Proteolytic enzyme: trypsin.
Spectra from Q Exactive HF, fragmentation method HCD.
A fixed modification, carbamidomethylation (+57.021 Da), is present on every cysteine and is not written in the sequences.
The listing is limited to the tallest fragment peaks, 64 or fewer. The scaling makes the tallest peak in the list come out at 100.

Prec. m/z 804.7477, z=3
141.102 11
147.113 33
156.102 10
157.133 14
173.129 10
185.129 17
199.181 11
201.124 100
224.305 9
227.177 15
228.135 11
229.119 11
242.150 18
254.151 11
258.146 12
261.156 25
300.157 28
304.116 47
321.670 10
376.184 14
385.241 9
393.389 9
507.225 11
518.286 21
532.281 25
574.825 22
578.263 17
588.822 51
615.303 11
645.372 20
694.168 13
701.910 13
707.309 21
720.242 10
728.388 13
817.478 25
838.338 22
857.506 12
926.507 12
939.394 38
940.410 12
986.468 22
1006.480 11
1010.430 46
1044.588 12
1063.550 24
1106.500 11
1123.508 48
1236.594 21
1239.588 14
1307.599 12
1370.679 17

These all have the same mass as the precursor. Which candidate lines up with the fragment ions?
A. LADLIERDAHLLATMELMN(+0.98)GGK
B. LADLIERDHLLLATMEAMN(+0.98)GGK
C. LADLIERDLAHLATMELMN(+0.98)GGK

B - LADLIERDHLLLATMEAMN(+0.98)GGK.

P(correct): 99%
Fragment ions: 147.113 (y1) | 157.133 (a2) | 185.129 (b2) | 199.181 (internal LI-CO) | 201.124 (internal DL-CO) | 227.177 (internal LI) | 229.119 (internal DL) | 261.156 (y3) | 300.157 (b3) | 376.184 (y4) | 507.225 (y5) | 532.281 (b9 2+) | 578.263 (y6) | 588.822 (b10 2+) | 645.372 (b11 2+) | 701.910 (b12 2+) | 707.309 (y7) | 838.338 (y8) | 926.507 (b8) | 939.394 (y9) | 1010.430 (y10) | 1063.550 (b9) | 1106.500 (y11-NH3) | 1123.508 (y11) | 1236.594 (y12)